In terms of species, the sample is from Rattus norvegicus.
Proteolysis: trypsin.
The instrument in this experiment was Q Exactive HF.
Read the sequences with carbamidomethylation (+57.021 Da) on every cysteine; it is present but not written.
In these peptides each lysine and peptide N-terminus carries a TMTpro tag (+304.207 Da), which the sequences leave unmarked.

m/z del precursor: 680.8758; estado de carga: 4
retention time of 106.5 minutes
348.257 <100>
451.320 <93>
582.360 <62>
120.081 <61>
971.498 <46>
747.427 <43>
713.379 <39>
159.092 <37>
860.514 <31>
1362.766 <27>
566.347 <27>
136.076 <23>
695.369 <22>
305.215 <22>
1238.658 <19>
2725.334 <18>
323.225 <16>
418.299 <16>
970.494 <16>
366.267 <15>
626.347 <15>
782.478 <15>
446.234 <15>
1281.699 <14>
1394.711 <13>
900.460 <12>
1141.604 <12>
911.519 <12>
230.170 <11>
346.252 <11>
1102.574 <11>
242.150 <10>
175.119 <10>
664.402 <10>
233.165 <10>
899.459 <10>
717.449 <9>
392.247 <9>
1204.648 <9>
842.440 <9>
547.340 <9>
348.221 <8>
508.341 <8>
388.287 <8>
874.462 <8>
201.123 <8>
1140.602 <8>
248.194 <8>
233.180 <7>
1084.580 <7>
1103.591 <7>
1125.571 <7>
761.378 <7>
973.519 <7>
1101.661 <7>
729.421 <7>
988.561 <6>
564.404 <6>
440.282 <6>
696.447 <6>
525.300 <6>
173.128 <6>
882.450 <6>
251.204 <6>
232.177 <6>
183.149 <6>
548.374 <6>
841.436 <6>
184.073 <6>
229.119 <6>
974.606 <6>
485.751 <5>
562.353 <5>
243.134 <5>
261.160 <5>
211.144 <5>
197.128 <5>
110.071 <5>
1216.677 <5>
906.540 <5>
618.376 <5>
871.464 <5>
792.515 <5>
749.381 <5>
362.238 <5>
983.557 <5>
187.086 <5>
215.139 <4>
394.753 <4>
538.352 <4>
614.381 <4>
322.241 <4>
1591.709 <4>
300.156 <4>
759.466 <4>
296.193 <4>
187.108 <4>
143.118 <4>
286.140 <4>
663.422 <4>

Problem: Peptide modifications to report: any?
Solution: None.

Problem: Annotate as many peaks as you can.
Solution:
- y1, 451.320
- y2, 582.360
- y4, 782.478
- y5, 911.519
- y9, 1281.699
- b1, 362.238
- b2, 525.300
- b3, 626.347
- b4, 713.379
- b5, 899.459
- b6, 970.494
- b8, 1140.602
- y10-H2O, 1362.766
- b4-H2O, 695.369
- a5, 871.464
- int. AIG, 242.150
- int. VAD, 286.140
- int. ADL, 300.156
- imm. Y, 136.076
- imm. W, 159.092
- tag ion, 305.215

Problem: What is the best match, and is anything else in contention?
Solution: GYTSWAIGLSVADLAESIMK (firm)

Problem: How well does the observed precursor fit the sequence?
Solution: Error in ppm: -0.4 (calculated m/z 680.8761).